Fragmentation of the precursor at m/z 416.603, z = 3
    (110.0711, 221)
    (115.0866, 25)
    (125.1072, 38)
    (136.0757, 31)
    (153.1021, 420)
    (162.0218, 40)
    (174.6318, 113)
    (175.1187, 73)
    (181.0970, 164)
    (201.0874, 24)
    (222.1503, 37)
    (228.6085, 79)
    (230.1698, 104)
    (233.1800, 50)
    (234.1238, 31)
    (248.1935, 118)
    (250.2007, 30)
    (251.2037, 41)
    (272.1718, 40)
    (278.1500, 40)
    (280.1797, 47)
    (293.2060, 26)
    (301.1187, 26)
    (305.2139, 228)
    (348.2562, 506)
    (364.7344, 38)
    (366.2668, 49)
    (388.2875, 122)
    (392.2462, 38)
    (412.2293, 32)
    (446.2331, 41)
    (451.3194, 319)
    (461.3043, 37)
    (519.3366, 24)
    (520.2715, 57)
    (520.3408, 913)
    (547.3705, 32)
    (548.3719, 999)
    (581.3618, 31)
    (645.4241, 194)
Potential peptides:
1. (tmtpro)-AGLGPPK(tmtpro), very likely
Modified residues: a TMTpro tag on the N-terminus and a TMTpro tag on K7 | Elemental formula: C45[13C]14H100N10[15N]4O14 | Share of listed intensity explained: 41% | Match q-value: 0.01 | Species: Rattus norvegicus | Stretches of unproven order: A1-G4
Matched peaks: 451.32 y(1) +K(tmtpro), 548.37 y(2) +P, 645.42 y(3) +P, 348.26 a(1), 305.21 whole tag

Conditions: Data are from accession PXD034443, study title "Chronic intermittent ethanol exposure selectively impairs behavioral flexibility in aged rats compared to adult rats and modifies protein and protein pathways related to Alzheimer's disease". The origin of the sample is Rattus norvegicus. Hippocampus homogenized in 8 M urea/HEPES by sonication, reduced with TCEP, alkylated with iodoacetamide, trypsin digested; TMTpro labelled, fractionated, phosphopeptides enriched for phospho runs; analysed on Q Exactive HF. The sample: material: hippocampus; time: aged (70 weeks old at start); extract: phosphopeptide enrichment; tmt mix: ethanol gavage and water gavage rats; fraction: 11. The peptides come from proteins digested with trypsin. Data were collected on Q Exactive HF.